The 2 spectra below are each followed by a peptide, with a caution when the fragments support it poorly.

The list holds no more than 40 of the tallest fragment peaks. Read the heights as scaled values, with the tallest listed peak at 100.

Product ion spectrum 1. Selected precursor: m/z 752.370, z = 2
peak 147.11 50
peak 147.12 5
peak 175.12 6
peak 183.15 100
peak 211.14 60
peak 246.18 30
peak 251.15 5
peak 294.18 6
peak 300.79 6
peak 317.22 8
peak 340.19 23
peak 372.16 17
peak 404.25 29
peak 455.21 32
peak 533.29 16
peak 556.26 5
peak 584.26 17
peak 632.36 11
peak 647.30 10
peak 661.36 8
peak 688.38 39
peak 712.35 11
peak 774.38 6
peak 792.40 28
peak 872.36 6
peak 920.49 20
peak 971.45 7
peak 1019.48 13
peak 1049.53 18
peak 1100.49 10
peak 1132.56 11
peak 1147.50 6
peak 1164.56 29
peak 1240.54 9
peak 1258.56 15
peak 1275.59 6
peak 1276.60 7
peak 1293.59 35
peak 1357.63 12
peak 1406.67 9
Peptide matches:
1. PLEDEKC(cam)VESAVK (prob. 99%)
Theoretical neutral mass: 1502.7287 Da
Residues whose order the peaks leave open: none
Assignments:
  147.11 y1
  183.15 a2
  211.14 b2
  246.18 y2
  317.22 y3
  340.19 b3
  404.25 y4
  455.21 b4
  533.29 y5
  556.26 a5
  584.26 b5
  632.36 y6
  647.30 y11++
  712.35 b6
  774.38 y7-H2O
  792.40 y7
  920.49 y8
  971.45 b8
  1049.53 y9
  1100.49 b9
  1164.56 y10
  1240.54 b11-H2O
  1258.56 b11
  1275.59 y11-H2O
  1276.60 y11-H2O isotope
  1293.59 y11
  1357.63 b12
  1406.67 y12

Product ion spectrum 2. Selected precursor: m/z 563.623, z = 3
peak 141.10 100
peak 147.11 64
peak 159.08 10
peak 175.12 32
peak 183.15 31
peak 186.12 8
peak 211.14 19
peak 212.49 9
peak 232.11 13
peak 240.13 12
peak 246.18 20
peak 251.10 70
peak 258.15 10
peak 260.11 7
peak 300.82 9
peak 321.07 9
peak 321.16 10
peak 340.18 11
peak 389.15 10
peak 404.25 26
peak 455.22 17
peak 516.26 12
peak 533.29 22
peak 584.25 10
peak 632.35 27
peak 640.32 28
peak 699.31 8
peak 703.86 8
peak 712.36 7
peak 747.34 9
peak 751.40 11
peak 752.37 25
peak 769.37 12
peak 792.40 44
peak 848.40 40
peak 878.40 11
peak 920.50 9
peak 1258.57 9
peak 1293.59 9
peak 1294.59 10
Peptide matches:
1. K(cam)PLEDEKC(cam)VESAVK (prob. 50%)
2. (cam)-KPLEDEKC(cam)VESAVK (prob. 35%)
Assignments (top candidate):
  147.11 y1
  246.18 y2
  258.15 y5-H2O++
  340.18 int. PLE
  389.15 int. C(cam)VE
  404.25 y4
  455.22 int. PLED
  516.26 y5-NH3
  533.29 y5
  584.25 int. PLEDE
  632.35 y6
  640.32 b5
  703.86 y12++
  752.37 y13++
  769.37 b6
  792.40 y7
  920.50 y8
  1293.59 y11
  1294.59 y11 isotope

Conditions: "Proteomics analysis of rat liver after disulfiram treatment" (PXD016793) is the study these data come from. Sample origin: Rattus norvegicus. Sample details: strain: Sprague-Dawley; material: liver; treatment: disulfiram; dose: 100 mg/kg body weight; medium: standard diet; time: 12 weeks. The proteins were cleaved with trypsin. Instrument: Q Exactive; fragmentation: HCD.